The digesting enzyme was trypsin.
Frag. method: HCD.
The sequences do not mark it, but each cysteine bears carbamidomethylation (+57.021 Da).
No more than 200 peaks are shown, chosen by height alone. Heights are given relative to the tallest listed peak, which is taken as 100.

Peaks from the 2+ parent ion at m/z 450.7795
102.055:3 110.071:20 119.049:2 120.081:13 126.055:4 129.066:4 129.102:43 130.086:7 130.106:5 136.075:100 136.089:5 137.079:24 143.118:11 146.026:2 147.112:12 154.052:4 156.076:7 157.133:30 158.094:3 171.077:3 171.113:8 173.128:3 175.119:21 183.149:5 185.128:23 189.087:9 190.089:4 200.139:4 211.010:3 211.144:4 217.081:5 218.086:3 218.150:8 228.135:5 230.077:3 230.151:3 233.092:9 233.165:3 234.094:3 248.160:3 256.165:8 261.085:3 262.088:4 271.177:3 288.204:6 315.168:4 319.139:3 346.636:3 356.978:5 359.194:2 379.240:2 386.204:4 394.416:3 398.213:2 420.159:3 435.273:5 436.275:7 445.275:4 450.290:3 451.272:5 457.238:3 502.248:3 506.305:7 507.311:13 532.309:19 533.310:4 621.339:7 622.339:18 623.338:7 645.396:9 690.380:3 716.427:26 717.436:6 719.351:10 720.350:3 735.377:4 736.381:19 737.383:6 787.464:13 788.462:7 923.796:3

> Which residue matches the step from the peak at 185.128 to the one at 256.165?
Observed 71.037, residue mass 71.037, matched to alanine (A).

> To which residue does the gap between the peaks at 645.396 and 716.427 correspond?
The separation is 71.031, consistent with alanine (A) at residue mass 71.037.

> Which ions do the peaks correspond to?
* 147.112 = y1 +K
* 218.150 = y2 +A
* 445.275 = y5 +GGI
* 532.309 = y6 +S
* 645.396 = y7 +L
* 716.427 = y8 +A
* 787.464 = y9 +A
* 185.128 = b2 +IA
* 256.165 = b3 +A
* 129.102 = y1-H2O
* 130.086 = y1-NH3
* 200.139 = y2-H2O
* 157.133 = a2
* 228.135 = internal-GGI
* 315.168 = internal-LSGG
* 130.106 = y1-H2O 13C
* 533.310 = y6 13C
* 717.436 = y8 13C
* 788.462 = y9 13C

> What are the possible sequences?
IAALSGGIAK 99%

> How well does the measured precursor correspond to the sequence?
Calculation gives m/z 450.7793, hence an error of +0.5 ppm.

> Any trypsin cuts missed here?
No missed cleavages.

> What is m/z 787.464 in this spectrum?
The m/z 787.464 peak is y9, meaning the last 9 residues (AALSGGIAK), charge 1+.